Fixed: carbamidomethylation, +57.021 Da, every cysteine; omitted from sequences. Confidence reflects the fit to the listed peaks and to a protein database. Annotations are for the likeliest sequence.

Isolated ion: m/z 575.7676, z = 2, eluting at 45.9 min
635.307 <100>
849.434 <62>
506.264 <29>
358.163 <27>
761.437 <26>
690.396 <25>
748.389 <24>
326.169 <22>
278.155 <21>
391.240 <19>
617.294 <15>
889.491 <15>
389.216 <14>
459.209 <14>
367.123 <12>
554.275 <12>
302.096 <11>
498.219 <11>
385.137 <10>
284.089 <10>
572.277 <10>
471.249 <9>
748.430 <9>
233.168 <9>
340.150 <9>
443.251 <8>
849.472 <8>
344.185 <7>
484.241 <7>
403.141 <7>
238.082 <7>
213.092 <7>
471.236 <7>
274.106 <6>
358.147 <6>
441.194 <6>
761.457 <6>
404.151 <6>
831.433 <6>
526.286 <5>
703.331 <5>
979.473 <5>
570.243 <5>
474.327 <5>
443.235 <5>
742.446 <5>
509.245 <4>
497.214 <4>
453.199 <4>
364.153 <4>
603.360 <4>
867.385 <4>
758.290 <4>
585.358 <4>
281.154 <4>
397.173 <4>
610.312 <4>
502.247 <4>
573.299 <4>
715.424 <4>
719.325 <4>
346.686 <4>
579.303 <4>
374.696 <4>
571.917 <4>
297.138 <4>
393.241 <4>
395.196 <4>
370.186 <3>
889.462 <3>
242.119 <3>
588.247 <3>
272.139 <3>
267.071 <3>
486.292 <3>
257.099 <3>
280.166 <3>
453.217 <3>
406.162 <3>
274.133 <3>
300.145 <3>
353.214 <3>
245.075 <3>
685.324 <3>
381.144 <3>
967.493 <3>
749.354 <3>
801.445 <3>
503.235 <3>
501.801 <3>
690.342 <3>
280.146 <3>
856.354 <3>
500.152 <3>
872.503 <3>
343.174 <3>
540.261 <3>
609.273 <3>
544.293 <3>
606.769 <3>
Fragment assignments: 278.155 (y2 +MK) | 391.240 (y3 +L) | 506.264 (y4 +D) | 635.307 (y5 +E) | 748.389 (y6 +L) | 374.696 (y6++) | 849.434 (y7 +T) | 302.096 (b3 +DGE) | 403.141 (b4 +T) | 617.294 (y5-H2O) | 831.433 (y7-H2O) | 509.245 (y9-H2O++) | 284.089 (b3-H2O) | 385.137 (b4-H2O) | 498.219 (b5-H2O) | 274.106 (a3) | 245.075 (ED internal) | 340.150 (LED-H2O internal) | 358.163 (LED internal) | 459.209 (TLED internal)
Leading candidate: DGETLEDLMK
Chance of being right: 99%
Modified residues: none
Calculated mass: 1149.5224 Da
Intensity explained: 47%
Bonds covered: 6 of 9
Stretches of unproven order: D1-E3, M9-K10

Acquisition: The peptides result from digestion with trypsin. Instrument = timsTOF Pro.